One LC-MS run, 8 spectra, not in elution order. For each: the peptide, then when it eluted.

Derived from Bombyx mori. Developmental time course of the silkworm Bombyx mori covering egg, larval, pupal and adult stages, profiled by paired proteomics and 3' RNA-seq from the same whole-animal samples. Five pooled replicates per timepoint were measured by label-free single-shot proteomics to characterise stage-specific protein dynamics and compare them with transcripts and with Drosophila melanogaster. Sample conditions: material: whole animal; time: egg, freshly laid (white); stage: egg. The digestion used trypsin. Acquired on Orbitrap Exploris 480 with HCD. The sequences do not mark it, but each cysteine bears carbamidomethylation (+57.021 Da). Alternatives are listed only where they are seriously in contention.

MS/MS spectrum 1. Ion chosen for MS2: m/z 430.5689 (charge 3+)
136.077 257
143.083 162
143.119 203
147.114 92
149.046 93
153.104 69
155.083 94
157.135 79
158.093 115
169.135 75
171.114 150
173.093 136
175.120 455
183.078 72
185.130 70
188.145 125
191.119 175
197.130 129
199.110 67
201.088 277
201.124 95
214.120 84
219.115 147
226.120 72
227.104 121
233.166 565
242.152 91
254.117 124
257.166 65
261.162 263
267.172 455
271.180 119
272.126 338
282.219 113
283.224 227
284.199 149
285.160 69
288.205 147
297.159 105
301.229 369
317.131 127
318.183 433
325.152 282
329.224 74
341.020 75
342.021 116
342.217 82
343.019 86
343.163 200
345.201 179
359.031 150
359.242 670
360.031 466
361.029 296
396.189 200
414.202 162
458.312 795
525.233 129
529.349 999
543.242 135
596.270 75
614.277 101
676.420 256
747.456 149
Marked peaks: {"143.083": "int(AA)", "143.119": "int(AV-CO)", "157.135": "int(AL-CO)", "158.093": "y1-NH3", "171.114": "int(AV)", "173.093": "a2", "175.120": "y1", "183.078": "b2-H2O", "185.130": "int(AL)", "191.119": "int(AF-CO)", "201.088": "b2", "214.120": "int(AAA)", "219.115": "int(AF)", "242.152": "int(AVA)", "254.117": "b3-H2O", "271.180": "y2-NH3", "272.126": "b3", "284.199": "int(VAL)", "285.160": "int(AAAA)", "288.205": "y2", "318.183": "int(FAV)", "325.152": "b4-H2O", "342.217": "y3-NH3", "343.163": "b4", "359.242": "y3", "396.189": "b5-H2O", "414.202": "b5", "458.312": "y4", "525.233": "b6-H2O", "529.349": "y5", "543.242": "b6", "596.270": "b7-H2O", "614.277": "b7", "676.420": "y6", "747.456": "y7"}
Assignment: EAAAAEAFAVALR, probability 99%
tR = 95.6 min

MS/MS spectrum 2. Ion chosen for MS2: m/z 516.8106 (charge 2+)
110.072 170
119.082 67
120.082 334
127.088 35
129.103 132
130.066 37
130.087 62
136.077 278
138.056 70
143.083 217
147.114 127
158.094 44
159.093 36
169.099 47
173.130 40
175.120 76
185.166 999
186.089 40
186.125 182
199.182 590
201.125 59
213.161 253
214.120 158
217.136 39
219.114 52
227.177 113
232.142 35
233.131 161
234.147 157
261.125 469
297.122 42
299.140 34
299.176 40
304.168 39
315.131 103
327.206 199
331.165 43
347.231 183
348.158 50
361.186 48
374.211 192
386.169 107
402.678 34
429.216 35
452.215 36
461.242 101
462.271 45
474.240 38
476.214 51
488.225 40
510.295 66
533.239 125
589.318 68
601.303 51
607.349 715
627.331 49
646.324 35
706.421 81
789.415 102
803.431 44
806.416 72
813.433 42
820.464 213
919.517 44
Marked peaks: {"129.103": "y1-H2O", "130.087": "y1-NH3", "136.077": "Imm-Y", "147.114": "y1", "173.130": "int(IS-CO)", "185.166": "a2", "186.125": "int(VN-CO)", "201.125": "int(IS)", "213.161": "b2", "214.120": "int(VN)", "233.131": "int(PY-CO)", "234.147": "y2", "261.125": "int(PY)", "327.206": "b3", "347.231": "y3", "374.211": "int(PYI)", "461.242": "int(PYIS)", "474.240": "int(NVPY)", "510.295": "y4", "607.349": "y5", "706.421": "y6", "803.431": "y7-NH3", "820.464": "y7"}
Assignment: LVNVPYISK, probability 99%
tR = 78.1 min

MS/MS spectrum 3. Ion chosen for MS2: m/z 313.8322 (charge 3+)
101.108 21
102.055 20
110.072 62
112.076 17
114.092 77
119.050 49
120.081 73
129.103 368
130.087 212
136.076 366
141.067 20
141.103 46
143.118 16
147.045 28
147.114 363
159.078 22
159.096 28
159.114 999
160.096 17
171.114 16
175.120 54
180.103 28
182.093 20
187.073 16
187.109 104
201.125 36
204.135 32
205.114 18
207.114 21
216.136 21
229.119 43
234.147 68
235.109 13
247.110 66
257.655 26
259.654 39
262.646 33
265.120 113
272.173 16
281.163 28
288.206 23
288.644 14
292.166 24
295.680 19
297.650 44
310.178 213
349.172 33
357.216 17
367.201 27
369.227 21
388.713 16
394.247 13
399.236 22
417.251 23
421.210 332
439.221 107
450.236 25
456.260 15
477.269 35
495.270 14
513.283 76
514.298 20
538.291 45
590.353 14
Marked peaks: {"101.108": "Imm-K", "129.103": "y1-H2O", "130.087": "y1-NH3", "136.076": "Imm-Y", "147.114": "y1", "207.114": "a2", "216.136": "y2-H2O", "234.147": "y2", "235.109": "b2", "295.680": "y5²⁺", "349.172": "y3", "357.216": "int(DLK)", "388.713": "y7²⁺", "477.269": "y4", "590.353": "y5"}
Assignment: YADLKDSK, probability 99%
tR = 22.7 min

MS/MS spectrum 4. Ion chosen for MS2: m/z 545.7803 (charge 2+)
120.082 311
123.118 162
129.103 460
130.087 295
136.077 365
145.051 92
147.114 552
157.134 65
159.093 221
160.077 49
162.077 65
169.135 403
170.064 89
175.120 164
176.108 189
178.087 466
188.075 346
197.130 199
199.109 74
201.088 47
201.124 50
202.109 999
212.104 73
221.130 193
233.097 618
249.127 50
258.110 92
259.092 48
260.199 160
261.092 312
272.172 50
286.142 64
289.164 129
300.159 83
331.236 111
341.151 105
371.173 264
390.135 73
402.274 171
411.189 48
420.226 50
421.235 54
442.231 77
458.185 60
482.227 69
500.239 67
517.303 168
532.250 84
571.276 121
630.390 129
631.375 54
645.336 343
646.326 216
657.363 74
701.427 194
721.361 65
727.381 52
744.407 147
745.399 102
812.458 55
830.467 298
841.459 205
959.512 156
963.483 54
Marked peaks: {"129.103": "y1-H2O", "130.087": "y1-NH3", "147.114": "y1", "233.097": "a2", "258.110": "int(DAA)", "260.199": "y2", "261.092": "b2", "300.159": "int(ALD)", "331.236": "y3", "390.135": "b3", "402.274": "y4", "517.303": "y5", "630.390": "y6", "701.427": "y7", "812.458": "y8-H2O", "830.467": "y8", "959.512": "y9"}
Assignment: MEEALDAAIK, probability 99%
tR = 62.9 min

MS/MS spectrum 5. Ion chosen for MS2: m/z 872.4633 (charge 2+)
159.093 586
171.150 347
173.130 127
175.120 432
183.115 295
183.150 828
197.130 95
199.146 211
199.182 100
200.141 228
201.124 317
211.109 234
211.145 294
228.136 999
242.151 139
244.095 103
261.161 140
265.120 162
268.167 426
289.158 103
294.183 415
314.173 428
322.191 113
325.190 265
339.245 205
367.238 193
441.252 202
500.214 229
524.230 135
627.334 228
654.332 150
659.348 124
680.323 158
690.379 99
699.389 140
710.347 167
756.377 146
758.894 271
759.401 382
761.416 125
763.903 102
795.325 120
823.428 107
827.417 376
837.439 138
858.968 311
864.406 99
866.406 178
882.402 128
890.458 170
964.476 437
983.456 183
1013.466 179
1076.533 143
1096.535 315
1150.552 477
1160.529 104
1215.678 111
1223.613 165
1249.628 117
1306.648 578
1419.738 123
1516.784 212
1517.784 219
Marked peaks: {"159.093": "Imm-W", "200.141": "a2", "211.109": "b2-NH3", "228.136": "b2", "268.167": "int(PIG)", "294.183": "y2", "325.190": "b3", "367.238": "int(PIGV)", "441.252": "y3", "524.230": "int(WHAE)", "627.334": "y4", "690.379": "int(PIGVWH)", "756.377": "y5", "758.894": "y12²⁺", "759.401": "y12²⁺ iso1", "827.417": "y6", "964.476": "y7", "1150.552": "y8", "1249.628": "y9", "1306.648": "y10", "1419.738": "y11", "1516.784": "y12", "1517.784": "y12 iso1"}
Assignment: LNPIGVWHAEWFFK, probability 99%
tR = 113.5 min

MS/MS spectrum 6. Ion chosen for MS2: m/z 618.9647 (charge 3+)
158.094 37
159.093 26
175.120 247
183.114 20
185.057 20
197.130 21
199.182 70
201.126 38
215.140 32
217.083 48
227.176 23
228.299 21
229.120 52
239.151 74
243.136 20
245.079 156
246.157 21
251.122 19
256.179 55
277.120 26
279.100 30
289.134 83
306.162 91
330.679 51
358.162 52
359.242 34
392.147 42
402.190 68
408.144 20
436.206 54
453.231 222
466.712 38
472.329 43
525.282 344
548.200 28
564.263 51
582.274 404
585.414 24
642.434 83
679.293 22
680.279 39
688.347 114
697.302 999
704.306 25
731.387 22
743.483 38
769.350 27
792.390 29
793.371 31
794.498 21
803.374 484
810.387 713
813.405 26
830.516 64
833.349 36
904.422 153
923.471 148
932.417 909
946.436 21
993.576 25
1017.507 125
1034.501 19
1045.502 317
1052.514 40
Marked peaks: {"158.094": "y1-NH3", "175.120": "y1", "199.182": "int(LL-CO)", "201.126": "int(LD-CO)", "215.140": "int(EL-CO)", "217.083": "int(DE-CO)", "227.176": "int(LL)", "229.120": "int(LD)", "239.151": "b2-NH3", "243.136": "int(EL)", "245.079": "int(DE)", "256.179": "b2", "277.120": "int(EF)", "279.100": "int(DY)", "289.134": "y2-NH3", "306.162": "y2", "358.162": "int(DEL)", "392.147": "int(DEF)", "402.190": "b7²⁺", "408.144": "int(YDE)", "436.206": "y3-NH3", "453.231": "y3", "466.712": "b8²⁺", "525.282": "b5", "564.263": "y4-H2O", "582.274": "y4", "679.293": "y5-H2O", "680.279": "y5-NH3", "688.347": "b6", "697.302": "y5", "803.374": "b7", "810.387": "y6", "904.422": "a8", "923.471": "y7", "932.417": "b8", "1017.507": "a9", "1034.501": "y8-H2O", "1045.502": "b9", "1052.514": "y8"}
Assignment: VRGPDYDELLDEFMR, probability 99%
tR = 111.2 min

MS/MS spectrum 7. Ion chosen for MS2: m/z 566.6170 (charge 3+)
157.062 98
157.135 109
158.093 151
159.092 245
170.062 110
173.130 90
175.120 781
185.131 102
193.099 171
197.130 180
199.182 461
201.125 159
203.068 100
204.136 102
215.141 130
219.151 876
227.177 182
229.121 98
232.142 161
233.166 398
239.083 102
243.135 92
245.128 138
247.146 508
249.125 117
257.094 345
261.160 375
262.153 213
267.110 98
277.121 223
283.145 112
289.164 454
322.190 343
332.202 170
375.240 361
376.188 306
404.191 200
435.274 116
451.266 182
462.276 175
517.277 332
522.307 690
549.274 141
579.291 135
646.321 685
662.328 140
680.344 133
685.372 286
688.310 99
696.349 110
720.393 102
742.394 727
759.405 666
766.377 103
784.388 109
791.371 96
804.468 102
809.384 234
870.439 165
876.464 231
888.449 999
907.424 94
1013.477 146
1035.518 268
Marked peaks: {"157.135": "a2", "158.093": "y1-NH3", "175.120": "y1", "185.131": "b2", "245.128": "y2-NH3", "262.153": "y2", "322.190": "b3", "375.240": "y3", "522.307": "y4", "579.291": "b5", "662.328": "b6-H2O", "680.344": "b6", "685.372": "y5", "742.394": "y6", "791.371": "b7-H2O", "809.384": "b7", "1013.477": "b9"}
Assignment: IAHEQTEFGYFLSR, probability 99%
tR = 87.3 min

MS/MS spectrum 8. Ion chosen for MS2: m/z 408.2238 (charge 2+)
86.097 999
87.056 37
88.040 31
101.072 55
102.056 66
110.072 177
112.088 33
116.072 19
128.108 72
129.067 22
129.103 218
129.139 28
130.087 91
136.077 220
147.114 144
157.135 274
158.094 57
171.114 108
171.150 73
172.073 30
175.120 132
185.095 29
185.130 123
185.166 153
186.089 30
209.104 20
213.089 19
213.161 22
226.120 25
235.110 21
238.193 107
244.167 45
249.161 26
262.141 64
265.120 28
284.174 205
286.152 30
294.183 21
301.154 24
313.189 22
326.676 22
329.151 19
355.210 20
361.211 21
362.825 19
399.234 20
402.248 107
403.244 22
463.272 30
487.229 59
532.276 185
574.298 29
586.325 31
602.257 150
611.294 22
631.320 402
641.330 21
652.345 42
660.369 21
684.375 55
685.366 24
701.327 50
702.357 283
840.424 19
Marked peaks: {"86.097": "Imm-L/I", "88.040": "Imm-D", "101.072": "Imm-Q", "112.088": "Imm-R-NH3", "129.067": "int(AG)", "157.135": "a2", "158.094": "y1-NH3", "175.120": "y1", "185.130": "b2", "186.089": "int(AGG)", "286.152": "y2-NH3", "402.248": "y3", "574.298": "y5", "631.320": "y6", "641.330": "b7", "702.357": "y7"}
Assignment: LAGGDVQR, probability 99%
Another precursor seems to contribute: VVNASTPAEHAK (3+), giving y1 147.114, b3 313.189, y3 355.210, y6 652.345, y8 840.424
tR = 23.2 min